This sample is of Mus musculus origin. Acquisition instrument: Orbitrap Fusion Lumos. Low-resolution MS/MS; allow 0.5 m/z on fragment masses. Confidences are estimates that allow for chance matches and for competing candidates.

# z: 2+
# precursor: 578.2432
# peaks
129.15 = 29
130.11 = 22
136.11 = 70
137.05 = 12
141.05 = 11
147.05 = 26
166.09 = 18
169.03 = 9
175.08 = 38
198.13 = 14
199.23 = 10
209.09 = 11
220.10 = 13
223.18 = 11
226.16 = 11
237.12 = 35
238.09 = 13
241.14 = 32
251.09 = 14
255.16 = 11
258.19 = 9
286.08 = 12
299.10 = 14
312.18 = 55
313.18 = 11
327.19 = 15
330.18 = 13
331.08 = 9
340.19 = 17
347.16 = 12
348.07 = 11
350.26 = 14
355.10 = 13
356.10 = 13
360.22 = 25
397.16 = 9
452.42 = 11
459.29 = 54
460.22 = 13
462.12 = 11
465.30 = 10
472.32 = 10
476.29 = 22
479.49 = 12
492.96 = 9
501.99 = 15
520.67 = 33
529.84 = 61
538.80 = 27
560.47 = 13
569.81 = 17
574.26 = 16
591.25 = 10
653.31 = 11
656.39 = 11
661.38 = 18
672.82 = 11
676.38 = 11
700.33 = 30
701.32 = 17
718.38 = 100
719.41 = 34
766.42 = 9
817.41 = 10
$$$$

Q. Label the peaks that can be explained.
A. y1 175.08 | b4-H3PO4 241.14 | b5-H3PO4 340.19 | y3 360.22 | b6-H3PO4 397.16 | y4 459.29 | y4 isotope 460.22 | y9^2 492.96 | y5 574.26 | y6 661.38 | y7 718.38 | y7 isotope 719.41 | y8 817.41

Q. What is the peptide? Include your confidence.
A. GGGS[Phospho]VGSDVGQR (confidence 99%)